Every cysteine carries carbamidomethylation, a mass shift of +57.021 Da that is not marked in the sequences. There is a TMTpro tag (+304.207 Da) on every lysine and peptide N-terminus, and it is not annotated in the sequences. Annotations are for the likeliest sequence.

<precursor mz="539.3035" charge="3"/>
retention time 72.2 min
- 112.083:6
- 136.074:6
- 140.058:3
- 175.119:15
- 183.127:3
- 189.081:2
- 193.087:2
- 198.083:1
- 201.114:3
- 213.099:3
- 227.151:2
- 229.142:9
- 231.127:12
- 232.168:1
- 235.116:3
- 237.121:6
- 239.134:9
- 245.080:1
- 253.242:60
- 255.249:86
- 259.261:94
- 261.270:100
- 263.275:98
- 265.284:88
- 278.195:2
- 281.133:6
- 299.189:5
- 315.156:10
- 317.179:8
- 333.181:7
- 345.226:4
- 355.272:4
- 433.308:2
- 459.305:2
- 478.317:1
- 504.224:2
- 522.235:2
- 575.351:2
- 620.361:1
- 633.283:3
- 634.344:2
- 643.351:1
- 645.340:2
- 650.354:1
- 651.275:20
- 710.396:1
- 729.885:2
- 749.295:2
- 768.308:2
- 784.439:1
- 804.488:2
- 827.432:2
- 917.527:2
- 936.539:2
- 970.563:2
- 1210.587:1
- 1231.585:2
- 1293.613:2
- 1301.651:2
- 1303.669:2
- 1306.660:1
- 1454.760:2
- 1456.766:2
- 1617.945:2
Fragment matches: 175.12 (y1), 522.24 (y4), 651.28 (y5), 504.22 (y4-H2O)
Peptide: KLDEMTDR (prob. 90%)
Formula: C56[13C]14H120N14[15N]4O22S
Monoisotopic mass: 1614.8896 Da
Mass error: -0.6 ppm
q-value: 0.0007
Order taken from the database: K1-D3, M5-D7

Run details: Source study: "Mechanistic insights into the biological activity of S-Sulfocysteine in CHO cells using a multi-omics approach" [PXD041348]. Origin (species): Cricetulus griseus. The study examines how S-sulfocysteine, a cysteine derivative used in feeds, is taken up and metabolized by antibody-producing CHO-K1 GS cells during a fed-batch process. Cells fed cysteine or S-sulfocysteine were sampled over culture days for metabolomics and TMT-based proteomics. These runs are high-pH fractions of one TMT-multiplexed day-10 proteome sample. Experimental condition: run type: fraction series; strain: CHO-K1 GS; material: cells; extract: tryptic peptides, high pH reversed-phase fraction; fraction: fraction 2. The peptides result from digestion with trypsin. Recorded on timsTOF Pro.